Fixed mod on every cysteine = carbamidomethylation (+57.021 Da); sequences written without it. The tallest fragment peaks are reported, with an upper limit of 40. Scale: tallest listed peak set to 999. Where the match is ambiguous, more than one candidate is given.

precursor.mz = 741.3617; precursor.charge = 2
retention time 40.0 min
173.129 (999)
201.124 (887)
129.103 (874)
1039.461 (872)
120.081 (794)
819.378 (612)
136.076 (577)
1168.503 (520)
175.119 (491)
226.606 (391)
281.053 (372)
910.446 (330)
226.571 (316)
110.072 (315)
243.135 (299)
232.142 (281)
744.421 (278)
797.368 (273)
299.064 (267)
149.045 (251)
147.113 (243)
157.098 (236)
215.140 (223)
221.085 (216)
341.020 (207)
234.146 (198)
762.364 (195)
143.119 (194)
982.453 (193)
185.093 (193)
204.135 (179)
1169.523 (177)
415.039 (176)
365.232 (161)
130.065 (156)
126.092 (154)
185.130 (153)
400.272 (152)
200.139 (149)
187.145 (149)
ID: SLLEGYGCEANLR [99%]
PTMs: only the fixed ones; Chemical formula: C62H100N18O22S; Error: +7.3 ppm; Matched intensity: 38%; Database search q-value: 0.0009; Measured neutral mass: 1480.709 Da
Fragment assignments: 136.08 immonium Y, 173.13 a(2), 175.12 y(1), 201.12 b(2), 762.36 y(6), 819.38 y(7), 1039.46 y(9), 1168.50 y(10)

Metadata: Sampled organism(s): Arabidopsis thaliana. Digestion enzyme: trypsin. The fragmentation method was HCD, and the measurements were made on Orbitrap Exploris 240.